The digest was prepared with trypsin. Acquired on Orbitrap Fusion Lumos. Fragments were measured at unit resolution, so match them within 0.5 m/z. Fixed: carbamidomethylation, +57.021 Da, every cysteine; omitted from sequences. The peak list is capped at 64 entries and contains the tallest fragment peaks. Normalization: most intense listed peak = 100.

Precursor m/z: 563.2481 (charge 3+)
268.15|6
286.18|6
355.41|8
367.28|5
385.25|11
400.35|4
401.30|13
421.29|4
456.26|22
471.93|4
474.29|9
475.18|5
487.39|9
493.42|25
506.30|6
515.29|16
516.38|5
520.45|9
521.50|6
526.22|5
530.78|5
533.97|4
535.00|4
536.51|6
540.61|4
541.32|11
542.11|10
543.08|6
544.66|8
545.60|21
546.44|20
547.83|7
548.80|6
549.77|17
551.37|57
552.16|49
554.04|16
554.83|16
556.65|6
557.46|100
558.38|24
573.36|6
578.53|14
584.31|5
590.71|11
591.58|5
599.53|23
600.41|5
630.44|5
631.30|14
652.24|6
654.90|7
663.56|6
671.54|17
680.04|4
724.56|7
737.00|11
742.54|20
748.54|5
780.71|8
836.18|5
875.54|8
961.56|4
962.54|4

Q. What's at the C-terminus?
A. Arginine (R)

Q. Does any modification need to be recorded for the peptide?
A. Nope.

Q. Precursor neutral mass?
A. Multiplying (m/z − 1.00728) by 3 gives a neutral mass of 1686.722 Da.

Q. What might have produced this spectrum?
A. QSFQVHSDEDNPER
Conf.: almost certain, 99%

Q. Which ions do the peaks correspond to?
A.
* 286.18 = y2-H2O
* 401.30 = y3
* 456.26 = b8-H2O++
* 474.29 = b4-NH3
* 515.29 = y4
* 516.38 = y4 M+1
* 549.77 = y9++
* 557.46 = prec-H2O+++
* 573.36 = b5-NH3
* 578.53 = b10-H2O++
* 599.53 = y10++
* 630.44 = y5
* 663.56 = y11++
* 737.00 = y12++
* 780.71 = y13++
* 961.56 = y8